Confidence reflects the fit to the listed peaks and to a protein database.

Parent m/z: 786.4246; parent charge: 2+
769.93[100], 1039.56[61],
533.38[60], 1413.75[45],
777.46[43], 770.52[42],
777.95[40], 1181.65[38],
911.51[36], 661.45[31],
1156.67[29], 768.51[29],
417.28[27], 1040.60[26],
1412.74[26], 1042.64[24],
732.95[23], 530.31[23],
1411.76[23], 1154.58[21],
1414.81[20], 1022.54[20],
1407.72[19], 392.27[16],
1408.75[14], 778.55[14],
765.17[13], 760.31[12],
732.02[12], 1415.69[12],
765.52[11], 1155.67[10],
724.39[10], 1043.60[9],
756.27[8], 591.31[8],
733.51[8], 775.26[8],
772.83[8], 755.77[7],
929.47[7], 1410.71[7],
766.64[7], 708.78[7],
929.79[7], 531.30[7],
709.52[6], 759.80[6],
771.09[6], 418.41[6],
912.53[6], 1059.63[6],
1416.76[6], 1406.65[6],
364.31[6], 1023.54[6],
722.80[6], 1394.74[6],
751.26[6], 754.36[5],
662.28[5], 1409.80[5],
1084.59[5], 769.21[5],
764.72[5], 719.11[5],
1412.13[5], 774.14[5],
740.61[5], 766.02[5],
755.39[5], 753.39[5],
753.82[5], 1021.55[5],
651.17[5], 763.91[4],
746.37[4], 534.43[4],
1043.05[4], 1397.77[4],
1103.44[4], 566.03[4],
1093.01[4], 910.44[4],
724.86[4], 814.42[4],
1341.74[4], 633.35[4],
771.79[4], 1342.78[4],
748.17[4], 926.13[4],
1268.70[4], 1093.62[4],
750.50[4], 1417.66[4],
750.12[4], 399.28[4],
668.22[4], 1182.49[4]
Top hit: [TMTpro]-LDQPGNLPGSNR [0.99]
Molecular formula: C60[13C]7H111N19[15N]2O22
Monoisotopic mass: 1570.8388 Da
Error: -2.6 ppm
Matched intensity: 31%
Bonds covered: 7 of 11
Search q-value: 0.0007
Protein: Proliferation marker protein Ki-67 (MKI67, P46013)
Precursor neutral mass: 1570.835 Da
Identified fragments:
y5	530.31
y8	814.42
y9	911.51
y10	1039.56
y11	1154.58
b2	533.38
b3	661.45
b6	929.47
b7	1042.64
b11	1397.77
y10-H2O	1021.55
y10-NH3	1022.54
a3	633.35
precursor-H2O 2+	777.46
y5 iso1	531.30
b2 iso1	534.43
b3 iso1	662.28
y10-NH3 iso1	1023.54
y10 iso1	1040.60
y11 iso1	1155.67

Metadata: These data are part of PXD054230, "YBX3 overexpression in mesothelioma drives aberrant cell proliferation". The biological source of the sample is Homo sapiens. Conditions of this sample: material: cultured cells; extract: OOPS interface (RNA-bound proteins); mixed conditions: mesothelioma patient-derived cell lines 7T, 8T, 13T and healthy primary control cells. Proteins were subjected to digestion with trypsin. These are CID spectra acquired on Orbitrap Fusion Lumos. Fragments were measured at unit resolution, so match them within 0.5 m/z.